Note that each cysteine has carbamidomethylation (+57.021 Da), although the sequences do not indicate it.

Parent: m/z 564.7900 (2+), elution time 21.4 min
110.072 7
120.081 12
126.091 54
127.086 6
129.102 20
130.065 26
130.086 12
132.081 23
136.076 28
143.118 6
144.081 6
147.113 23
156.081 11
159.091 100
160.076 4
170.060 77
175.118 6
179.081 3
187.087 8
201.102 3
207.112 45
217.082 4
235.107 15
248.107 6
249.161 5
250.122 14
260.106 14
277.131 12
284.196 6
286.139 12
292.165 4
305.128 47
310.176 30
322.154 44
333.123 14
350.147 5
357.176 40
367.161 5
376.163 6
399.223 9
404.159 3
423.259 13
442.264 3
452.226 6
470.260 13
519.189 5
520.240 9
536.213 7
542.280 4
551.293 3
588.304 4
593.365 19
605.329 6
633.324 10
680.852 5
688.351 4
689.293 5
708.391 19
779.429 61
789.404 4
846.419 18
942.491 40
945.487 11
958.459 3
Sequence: WYADK(ac)LYK - 99%
Modifications: acetylation on K5
Formula: C56H77N11O14
Mass error: +0.3 ppm
Matched intensity: 54%
Cleavages seen: 7 of 7
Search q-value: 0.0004
From protein: Small ribosomal subunit protein uS3 (rpsC, Q9L0D4)
Species: Streptomyces coelicolor
Precursor neutral mass: 1127.565 Da
Assignments:
110.072 7 ?
120.081 12 ?
126.091 54 Imm-K(ac)-NH3
127.086 6 ?
129.102 20 y1-H2O
130.065 26 ?
130.086 12 y1-NH3
132.081 23 ?
136.076 28 Imm-Y
143.118 6 Imm-K(ac)
144.081 6 ?
147.113 23 y1
156.081 11 ?
159.091 100 Imm-W
160.076 4 ?
170.060 77 ?
175.118 6 ?
179.081 3 ?
187.087 8 ?
201.102 3 ?
207.112 45 ?
217.082 4 ?
235.107 15 ?
248.107 6 ?
249.161 5 ?
250.122 14 ?
260.106 14 ?
277.131 12 ?
284.196 6 ?
286.139 12 ?
292.165 4 y2-H2O
305.128 47 ?
310.176 30 y2
322.154 44 a2
333.123 14 ?
350.147 5 b2
357.176 40 int. ADK(ac)
367.161 5 ?
376.163 6 ?
399.223 9 int. DK(ac)L
404.159 3 ?
423.259 13 y3
442.264 3 ?
452.226 6 ?
470.260 13 int. ADK(ac)L
519.189 5 ?
520.240 9 int. YADK(ac)
536.213 7 b4
542.280 4 ?
551.293 3 ?
588.304 4 ?
593.365 19 y4
605.329 6 ?
633.324 10 ?
680.852 5 ?
688.351 4 ?
689.293 5 b5-NH3
708.391 19 y5
779.429 61 y6
789.404 4 ?
846.419 18 ?
942.491 40 y7
945.487 11 ?
958.459 3 ?

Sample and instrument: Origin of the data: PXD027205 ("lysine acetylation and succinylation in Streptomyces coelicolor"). Sample origin: Streptomyces coelicolor. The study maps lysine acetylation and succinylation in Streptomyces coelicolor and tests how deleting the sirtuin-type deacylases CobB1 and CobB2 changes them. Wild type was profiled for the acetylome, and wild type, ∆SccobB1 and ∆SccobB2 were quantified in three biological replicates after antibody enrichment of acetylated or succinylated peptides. Sample conditions: strain: M145; material: mycelium cells; medium: TSB with 50 mM glucose; time: log phase, 2 days. The digesting enzyme was trypsin. The mass spectrometer used was Q Exactive HF-X, with HCD as the fragmentation method.